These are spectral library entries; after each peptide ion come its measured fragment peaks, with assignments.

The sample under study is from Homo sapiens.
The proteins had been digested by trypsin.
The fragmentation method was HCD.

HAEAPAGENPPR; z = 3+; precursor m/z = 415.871
110.0717 200 Imm-H
129.1026 42
130.0868 41
141.0663 19
147.1131 49
159.0766 55 internal GE-CO
169.0973 34 internal AP
170.0453 66
175.1191 204 y1
181.1085 54 a2
185.1160 130 y3^2
187.0716 170 internal GE
199.0579 76
209.1037 231 b2
212.1396 32
212.6186 56
225.1116 248
226.0823 48
239.0883 33
239.1622 66
253.6215 194 b5^2
255.1448 45 y2-NH3
272.1720 182 y2
283.1035 16
289.1405 57 b6^2
299.1530 17
317.6510 17 b7^2
320.1357 136 b3-H2O
338.1460 148 b3
339.1435 31
344.0016 42
351.2144 50 y3-H2O
352.1971 115 y3-NH3
369.2249 683 y3
373.2080 52
378.5153 36
381.1837 34
389.9899 92
391.1726 34 b4-H2O
405.1877 16
409.1834 999 b4
410.8546 38
460.2387 45
466.2460 100 y4-NH3
483.2682 540 y4
494.2370 99
506.2372 38 b5
542.7234 32
549.2800 48 a6
563.2598 32
567.2715 37
577.2735 180 b6
594.2970 34 y5-H2O
606.2952 34
612.3131 95 y5
616.2823 34 b7-H2O
634.2950 296 b7
651.3204 41 y6-H2O
652.3039 53 y6-NH3
669.3324 301 y6
723.3478 16 y7-NH3
740.3693 97 y7
763.3352 107 b8
780.3603 16
Chance of being right: 99%

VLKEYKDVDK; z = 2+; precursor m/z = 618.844
129.1020 999 y1-H2O
130.0860 121 y1-NH3
147.1126 273 y1
185.1645 600 a2
204.1341 31
213.1211 25
213.1591 155 b2
215.1014 30 internal DV
226.1205 27
240.1349 38
242.1866 128 internal LK
244.1288 27 y2-H2O
262.1395 158 y2
343.1964 27 y3-H2O
361.2071 129 y3
399.2225 25
421.2083 44 internal KEY
458.2210 27 y4-H2O
466.4070 26
470.2976 122 b4
476.2334 138 y4
495.2497 40
503.7625 47 y8-H2O^2
504.2574 98 y8-NH3^2
504.7513 32
511.2314 32
512.7684 647 y8^2
518.2260 28
536.2328 48 internal EYKD
545.7924 33 b9^2
549.2935 25
560.3123 61
568.7457 36
569.3110 399 y9^2
586.3187 40 y5-H2O
586.8057 28
604.3285 139 y5
609.8433 50 precursor-H2O^2
621.2871 32
633.3597 32 b5
635.3038 67
646.3227 39
664.3298 33
684.8324 24
705.5417 27
749.3884 28 y6-H2O
750.3236 41
763.3927 73
767.3916 329 y6
840.4850 25
858.4761 26 b7-H2O
876.4749 102 b7
878.4241 246 y7-H2O
896.4337 676 y7
975.5627 41
991.5091 46
1006.5176 78 y8-H2O
1007.5380 27
1024.5299 699 y8
1090.5918 51
1137.6143 77 y9
1138.6508 28
1218.8186 39
1226.9067 26
Chance of being right: 99%